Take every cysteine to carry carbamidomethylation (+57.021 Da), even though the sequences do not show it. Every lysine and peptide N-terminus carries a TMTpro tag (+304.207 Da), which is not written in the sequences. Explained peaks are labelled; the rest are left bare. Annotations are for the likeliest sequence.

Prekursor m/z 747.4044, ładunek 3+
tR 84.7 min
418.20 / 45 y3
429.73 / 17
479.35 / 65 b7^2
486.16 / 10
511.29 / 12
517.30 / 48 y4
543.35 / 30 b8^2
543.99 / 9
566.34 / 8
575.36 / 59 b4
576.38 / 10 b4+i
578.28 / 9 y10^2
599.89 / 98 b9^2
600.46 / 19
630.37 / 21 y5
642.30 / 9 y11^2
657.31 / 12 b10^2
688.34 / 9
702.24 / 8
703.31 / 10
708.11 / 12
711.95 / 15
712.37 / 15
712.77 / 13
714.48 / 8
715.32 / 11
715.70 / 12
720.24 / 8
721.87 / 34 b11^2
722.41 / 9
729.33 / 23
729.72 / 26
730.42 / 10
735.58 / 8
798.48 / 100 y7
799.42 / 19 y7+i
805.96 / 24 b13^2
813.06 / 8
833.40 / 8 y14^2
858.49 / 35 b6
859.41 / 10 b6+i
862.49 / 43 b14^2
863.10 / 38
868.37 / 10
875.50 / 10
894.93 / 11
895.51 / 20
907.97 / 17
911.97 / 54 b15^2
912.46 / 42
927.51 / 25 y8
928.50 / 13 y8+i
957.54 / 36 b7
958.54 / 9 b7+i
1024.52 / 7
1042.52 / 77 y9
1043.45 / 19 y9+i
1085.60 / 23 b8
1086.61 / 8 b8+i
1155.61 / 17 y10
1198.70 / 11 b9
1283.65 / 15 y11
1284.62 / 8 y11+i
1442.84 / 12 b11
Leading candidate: AAGAPWVQLDEPALVQDR
Confidence in the match: very strong
Mods: only the fixed ones
Mass error: -0.4 ppm
Explained intensity: 70%
Bonds covered: 10 of 17
Protein: 5-methyltetrahydropteroyltriglutamate--homocysteine methyltransferase (metE, A0A291QLD3)
Location: 206-223
Organism: Streptomyces formicae
Order not shown by the fragments: A1-A4, P5-W6, P12-A13, Q16-R18

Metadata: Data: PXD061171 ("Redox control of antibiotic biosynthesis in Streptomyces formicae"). Organism: Streptomyces formicae. Sample conditions: material: whole-cell biomass; medium: SFM agar; time: 5 days growth. The digestion used trypsin. Instrument = Orbitrap Eclipse; fragmentation = CID. Low-resolution MS/MS; allow 0.5 m/z on fragment masses.